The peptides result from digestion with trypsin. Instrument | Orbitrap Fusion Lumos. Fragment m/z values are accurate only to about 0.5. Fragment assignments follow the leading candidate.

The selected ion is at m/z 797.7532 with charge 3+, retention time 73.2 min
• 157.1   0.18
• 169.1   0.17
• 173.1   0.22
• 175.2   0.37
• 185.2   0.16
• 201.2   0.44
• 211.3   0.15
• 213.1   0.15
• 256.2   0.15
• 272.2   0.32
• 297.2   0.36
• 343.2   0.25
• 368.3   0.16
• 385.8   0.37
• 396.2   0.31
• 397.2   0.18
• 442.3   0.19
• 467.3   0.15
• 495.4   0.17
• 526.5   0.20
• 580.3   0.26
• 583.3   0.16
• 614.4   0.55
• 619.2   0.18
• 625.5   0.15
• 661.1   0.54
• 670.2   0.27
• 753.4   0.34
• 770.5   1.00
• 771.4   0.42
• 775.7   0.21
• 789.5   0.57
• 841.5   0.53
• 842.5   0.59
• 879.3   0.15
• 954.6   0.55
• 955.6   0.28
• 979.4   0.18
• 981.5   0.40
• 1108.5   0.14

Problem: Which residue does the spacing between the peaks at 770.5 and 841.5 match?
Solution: The separation is 71.0, consistent with alanine (A) at residue mass 71.0.

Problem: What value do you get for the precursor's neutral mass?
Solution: The neutral mass is 2390.238 Da, from (m/z − 1.00728) × 3.

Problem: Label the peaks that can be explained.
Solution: y7 (770.5) | y7^2 (385.8) | y8 +A (841.5) | y9 +I (954.6) | b2 +AE (201.2) | b3 +A (272.2) | b4 +A (343.2) | b5 +V (442.3) | b10 (979.4) | b11 +E (1108.5) | b12^2 +E (619.2) | b15^2 +TVI (775.7) | y7-17 (753.4) | a2 (173.1) | y7 13C (771.4) | y9 13C (955.6)

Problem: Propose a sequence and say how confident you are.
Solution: AEAAVVEHTAEETVIAPAQVVEK
Match confidence: 99%

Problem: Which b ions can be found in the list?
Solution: b2, b3, b4, b5, b10, b11, b12 and b15.

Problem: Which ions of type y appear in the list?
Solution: y7, y8 and y9.